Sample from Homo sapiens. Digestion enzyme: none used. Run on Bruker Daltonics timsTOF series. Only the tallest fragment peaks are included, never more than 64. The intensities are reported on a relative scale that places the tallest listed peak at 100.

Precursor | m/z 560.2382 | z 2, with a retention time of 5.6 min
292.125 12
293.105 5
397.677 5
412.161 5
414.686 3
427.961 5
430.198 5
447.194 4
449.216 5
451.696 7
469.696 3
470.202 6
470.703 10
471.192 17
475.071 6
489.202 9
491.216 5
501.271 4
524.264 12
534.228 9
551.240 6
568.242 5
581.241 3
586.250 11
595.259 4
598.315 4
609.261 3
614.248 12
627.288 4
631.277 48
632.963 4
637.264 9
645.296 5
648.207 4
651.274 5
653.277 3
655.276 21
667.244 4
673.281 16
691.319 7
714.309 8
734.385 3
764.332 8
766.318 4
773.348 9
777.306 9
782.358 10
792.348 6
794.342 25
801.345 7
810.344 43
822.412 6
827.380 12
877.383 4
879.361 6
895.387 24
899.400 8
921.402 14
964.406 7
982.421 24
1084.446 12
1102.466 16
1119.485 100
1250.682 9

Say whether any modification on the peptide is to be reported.
No, nothing to report.

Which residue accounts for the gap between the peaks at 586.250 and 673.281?
It works out to 87.031, which fits serine (S) (residue mass 87.032).

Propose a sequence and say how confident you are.
HSTYPSHQY 0.99

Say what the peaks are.
1119.485 [precursor], 631.277 [y5], 810.344 [b7], 794.342 [y6], 895.387 [y7], 982.421 [y8], 655.276 [b6-H2O], 471.192 [b4-H2O], 673.281 [b6], 921.402 [b8-NH3], 292.125 [y2-H2O], 614.248 [y5-NH3], 586.250 [b5], 782.358 [a7], 489.202 [b4], 534.228 [y4], 777.306 [y6-NH3], 964.406 [y8-H2O], 551.240 [precursor-H2O++], 792.348 [b7-H2O], 568.242 [b5-H2O], 397.677 [y6++], 293.105 [y2-NH3], 645.296 [a6], 447.194 [y3], 877.383 [y7-H2O], 469.696 [b8++]